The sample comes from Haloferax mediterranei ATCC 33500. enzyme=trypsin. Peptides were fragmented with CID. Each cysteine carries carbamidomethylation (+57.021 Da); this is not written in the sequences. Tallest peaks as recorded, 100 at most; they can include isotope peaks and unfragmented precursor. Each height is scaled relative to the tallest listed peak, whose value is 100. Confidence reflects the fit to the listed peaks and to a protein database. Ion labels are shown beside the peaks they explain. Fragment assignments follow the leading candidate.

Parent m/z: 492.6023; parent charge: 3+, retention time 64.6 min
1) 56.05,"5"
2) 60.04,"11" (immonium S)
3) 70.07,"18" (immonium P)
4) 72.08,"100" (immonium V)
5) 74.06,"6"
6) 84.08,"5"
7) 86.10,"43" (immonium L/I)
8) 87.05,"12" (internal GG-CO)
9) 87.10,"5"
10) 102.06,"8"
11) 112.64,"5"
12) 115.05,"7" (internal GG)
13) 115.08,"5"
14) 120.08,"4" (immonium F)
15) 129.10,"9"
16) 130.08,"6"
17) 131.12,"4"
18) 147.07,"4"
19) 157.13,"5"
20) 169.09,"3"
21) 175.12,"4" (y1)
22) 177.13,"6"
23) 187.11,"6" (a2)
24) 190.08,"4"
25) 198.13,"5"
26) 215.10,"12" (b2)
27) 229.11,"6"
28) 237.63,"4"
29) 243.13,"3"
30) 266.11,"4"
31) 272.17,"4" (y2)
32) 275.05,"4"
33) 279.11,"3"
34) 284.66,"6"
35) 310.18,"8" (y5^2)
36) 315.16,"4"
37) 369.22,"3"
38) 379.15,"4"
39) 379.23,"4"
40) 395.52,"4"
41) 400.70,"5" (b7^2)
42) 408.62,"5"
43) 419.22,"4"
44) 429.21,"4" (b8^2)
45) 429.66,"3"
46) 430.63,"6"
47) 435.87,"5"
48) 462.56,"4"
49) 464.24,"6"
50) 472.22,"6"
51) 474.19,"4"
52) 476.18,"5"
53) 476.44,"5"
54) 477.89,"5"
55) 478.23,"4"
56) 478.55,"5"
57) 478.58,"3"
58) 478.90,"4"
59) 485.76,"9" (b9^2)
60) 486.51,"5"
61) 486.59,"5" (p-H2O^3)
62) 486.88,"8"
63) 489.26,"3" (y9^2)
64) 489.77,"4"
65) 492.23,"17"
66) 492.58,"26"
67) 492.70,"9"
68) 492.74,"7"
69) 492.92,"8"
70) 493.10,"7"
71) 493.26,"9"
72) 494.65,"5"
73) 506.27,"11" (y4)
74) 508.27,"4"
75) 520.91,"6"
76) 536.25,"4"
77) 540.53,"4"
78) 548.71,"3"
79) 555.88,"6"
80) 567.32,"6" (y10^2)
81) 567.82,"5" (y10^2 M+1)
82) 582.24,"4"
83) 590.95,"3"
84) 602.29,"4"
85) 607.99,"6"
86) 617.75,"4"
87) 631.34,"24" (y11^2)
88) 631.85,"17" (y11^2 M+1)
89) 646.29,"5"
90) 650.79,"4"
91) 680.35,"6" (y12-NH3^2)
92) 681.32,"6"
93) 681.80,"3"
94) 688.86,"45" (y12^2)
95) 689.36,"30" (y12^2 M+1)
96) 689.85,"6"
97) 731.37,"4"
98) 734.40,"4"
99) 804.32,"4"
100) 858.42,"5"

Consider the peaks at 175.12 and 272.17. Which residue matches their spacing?
Delta = 97.05; match: proline (P) (residue mass 97.05).

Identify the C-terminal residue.
Arginine (R)

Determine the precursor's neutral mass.
In daltons, 1474.785, from (m/z − 1.00728) × 3.

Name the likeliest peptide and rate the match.
VS(fo)QRPFGGLSFPR, fairly high

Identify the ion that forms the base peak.
The annotation at m/z 72.08 is immonium V, which stands for the immonium ion of valine.

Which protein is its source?
succinate dehydrogenase (sdhA, I3R8D5), residues 108 to 120.

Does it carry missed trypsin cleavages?
No missed cleavages.